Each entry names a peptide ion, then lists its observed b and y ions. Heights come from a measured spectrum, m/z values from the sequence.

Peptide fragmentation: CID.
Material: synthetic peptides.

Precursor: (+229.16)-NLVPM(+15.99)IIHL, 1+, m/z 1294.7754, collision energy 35
457.297	15 (b2)
495.329	2 (y4)
556.366	73 (b3)
653.418	1 (b4)
739.417	88 (y6)
800.454	10 (b5)
838.486	5 (y7)
913.538	36 (b6)
951.570	9 (y8)
1026.622	83 (b7)
1163.681	100 (b8)

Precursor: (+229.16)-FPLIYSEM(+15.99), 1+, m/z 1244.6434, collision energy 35
377.239	11 (b1)
474.291	4 (b2)
545.191	6 (y4)
587.375	31 (b3)
658.275	2 (y5)
700.460	76 (b4)
863.523	73 (b5)
868.412	46 (y7)
950.555	34 (b6)
1079.597	100 (b7)

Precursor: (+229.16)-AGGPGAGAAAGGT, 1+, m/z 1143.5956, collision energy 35
358.229	2 (b2)
415.250	13 (b3)
504.241	1 (y7)
512.303	6 (b4)
569.324	21 (b5)
575.278	4 (y8)
632.300	1 (y9)
640.362	39 (b6)
697.383	35 (b7)
729.353	20 (y10)
768.420	73 (b8)
786.374	9 (y11)
839.457	98 (b9)
843.396	12 (y12)
910.494	100 (b10)
967.516	41 (b11)
1024.537	46 (b12)

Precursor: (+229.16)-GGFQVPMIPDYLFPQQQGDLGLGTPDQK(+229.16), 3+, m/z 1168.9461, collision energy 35
376.276	7 (y1)
491.282	3 (b3)
504.334	10 (y2)
522.798	1 (y8^2)
579.340	2 (y9^2)
619.361	11 (y3)
636.854	4 (y10^2)
716.414	40 (y4)
718.409	43 (b5)
729.393	3 (y12^2)
793.423	3 (y13^2)
815.461	2 (b6)
817.462	11 (y5)
857.452	4 (y14^2)
874.483	48 (y6)
905.978	100 (y15^2)
946.502	11 (b7)
979.513	21 (y16^2)
987.567	9 (y7)
1036.055	6 (y17^2)
1044.589	26 (y8)
1059.586	93 (b8)
1117.586	9 (y18^2)
1156.639	1 (b9)
1157.673	4 (y9)
1223.626	57 (y20^2)
1271.666	7 (b10)
1272.700	7 (y10)
1280.168	3 (y21^2)
1329.721	11 (y11)
1345.688	3 (y22^2)
1394.215	21 (y23^2)
1434.729	5 (b11)
1457.780	3 (y12)
1507.778	1 (y25^2)
1547.813	19 (b12)
1585.838	2 (y13)
1694.881	45 (b13)
1713.897	3 (y14)
1810.950	7 (y15)
1919.993	2 (b15)
1958.018	1 (y16)

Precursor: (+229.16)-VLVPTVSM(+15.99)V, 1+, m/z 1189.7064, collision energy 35
442.323	30 (b2)
541.391	100 (b3)
638.444	1 (b4)
649.323	39 (y6)
739.492	13 (b5)
748.391	6 (y7)
838.560	47 (b6)
861.475	6 (y8)
925.592	21 (b7)
1072.627	13 (b8)

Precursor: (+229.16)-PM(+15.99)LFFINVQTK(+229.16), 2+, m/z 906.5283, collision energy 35
376.276	75 (y1)
477.323	50 (y2)
587.342	25 (b3)
605.382	50 (y3)
704.450	25 (y4)
734.411	50 (b4)
818.493	100 (y5)
881.479	25 (b5)
931.577	75 (y6)
994.563	50 (b6)
1078.646	50 (y7)
1225.714	50 (y8)

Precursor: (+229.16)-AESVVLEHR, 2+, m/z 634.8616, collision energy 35
277.656	5 (y4^2)
301.207	7 (b1)
312.178	63 (y2)
327.190	1 (y5^2)
376.724	10 (y6^2)
430.250	17 (b2)
441.220	3 (y3)
517.282	7 (b3)
547.806	11 (b8^2)
554.305	5 (y4)
616.350	42 (b4)
653.373	6 (y5)
715.419	25 (b5)
752.441	5 (y6)
828.503	22 (b6)
839.473	18 (y7)
957.545	100 (b7)
968.516	12 (y8)
1094.604	26 (b8)

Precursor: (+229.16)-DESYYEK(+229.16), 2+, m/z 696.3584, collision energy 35
345.197	69 (b1)
376.276	77 (y1)
474.240	70 (b2)
505.318	41 (y2)
561.272	40 (b3)
668.382	61 (y3)
724.335	52 (b4)
831.445	47 (y4)
887.398	44 (b5)
918.477	100 (y5)
1016.441	77 (b6)
1047.520	57 (y6)

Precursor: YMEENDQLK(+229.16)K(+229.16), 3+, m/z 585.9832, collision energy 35
295.111	8 (b2)
367.270	27 (y2^2)
376.276	20 (y1)
424.154	26 (b3)
487.842	26 (y4^2)
545.355	13 (y5^2)
553.196	5 (b4)
602.377	25 (y6^2)
667.239	30 (b5)
690.837	12 (b9^2)
731.419	100 (y8^2)
733.534	1 (y2)
782.266	4 (b6)
796.940	5 (y9^2)
910.325	2 (b7)
1023.409	2 (b8)

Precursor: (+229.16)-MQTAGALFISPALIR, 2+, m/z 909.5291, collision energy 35
288.203	1 (y2)
361.211	23 (b1)
401.287	2 (y3)
472.324	2 (y4)
489.269	29 (b2)
550.845	2 (y10^2)
569.377	21 (y5)
590.317	29 (b3)
656.409	39 (y6)
661.354	31 (b4)
718.376	33 (b5)
769.493	25 (y7)
789.413	100 (b6)
902.497	7 (b7)
916.561	28 (y8)
1029.646	37 (y9)
1049.565	49 (b8)
1100.683	19 (y10)
1157.704	67 (y11)
1162.649	38 (b9)
1228.741	45 (y12)
1249.681	30 (b10)
1329.789	41 (y13)
1417.771	3 (b12)
1457.848	33 (y14)
1530.855	5 (b13)
1643.939	12 (b14)